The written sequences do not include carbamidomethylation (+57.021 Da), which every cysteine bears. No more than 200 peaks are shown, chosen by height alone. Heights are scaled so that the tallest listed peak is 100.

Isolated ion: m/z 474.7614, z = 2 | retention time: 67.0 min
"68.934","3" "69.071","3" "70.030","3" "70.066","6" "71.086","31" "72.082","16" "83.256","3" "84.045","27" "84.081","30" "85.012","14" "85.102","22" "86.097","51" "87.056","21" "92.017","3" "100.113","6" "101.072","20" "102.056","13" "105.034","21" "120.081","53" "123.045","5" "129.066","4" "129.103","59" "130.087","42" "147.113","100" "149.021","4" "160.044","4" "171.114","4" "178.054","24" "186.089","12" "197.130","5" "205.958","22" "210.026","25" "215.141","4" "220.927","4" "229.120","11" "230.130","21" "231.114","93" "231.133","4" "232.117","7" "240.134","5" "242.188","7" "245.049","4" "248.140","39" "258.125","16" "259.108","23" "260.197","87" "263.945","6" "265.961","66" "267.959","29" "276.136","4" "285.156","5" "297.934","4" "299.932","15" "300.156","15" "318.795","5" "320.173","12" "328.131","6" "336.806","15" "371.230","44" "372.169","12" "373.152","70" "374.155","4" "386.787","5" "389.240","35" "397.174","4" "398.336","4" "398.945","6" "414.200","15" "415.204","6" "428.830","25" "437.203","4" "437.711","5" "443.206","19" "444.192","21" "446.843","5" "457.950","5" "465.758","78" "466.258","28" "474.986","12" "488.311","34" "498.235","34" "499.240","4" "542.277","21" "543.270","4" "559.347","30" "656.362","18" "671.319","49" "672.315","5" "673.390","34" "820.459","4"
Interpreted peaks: 147.113 (y1 +K), 260.197 (y2 +I), 389.240 (y3 +E), 488.311 (y4 +V), 559.347 (y5 +A), 673.390 (y6 +N), 820.459 (y7 +F), 276.136 (b2 +QF), 129.103 (y1-H2O), 130.087 (y1-NH3), 242.188 (y2-H2O), 371.230 (y3-H2O), 656.362 (y6-NH3), 258.125 (b2-H2O), 259.108 (b2-NH3), 372.169 (b3-H2O), 373.152 (b3-NH3), 443.206 (b4-H2O), 444.192 (b4-NH3), 542.277 (b5-H2O), 671.319 (b6-H2O), 101.072 (a1), 248.140 (a2), 465.758 (prec-H2O++), 171.114 (internal-AV), 186.089 (internal-NA), 229.120 (internal-VE), 285.156 (internal-NAV), 300.156 (internal-AVE), 414.200 (internal-NAVE), 72.082 (Imm-V), 84.045 (Imm-E-H2O), 84.081 (Imm-K-NH3), 86.097 (Imm-L/I), 87.056 (Imm-N), 102.056 (Imm-E), 120.081 (Imm-F), 374.155 (b3-NH3 iso1), 415.204 (internal-NAVE iso1), 466.258 (prec-H2O++ iso1)
Ranking:
* QFNAVEIK | 99%
Error: +0.6 ppm; Matched intensity: 65%; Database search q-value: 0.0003

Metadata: Species in the dataset: Leishmania tarentolae and Trypanosoma cruzi strain CL Brener. Cleaved with trypsin. MS/MS acquired on Q Exactive.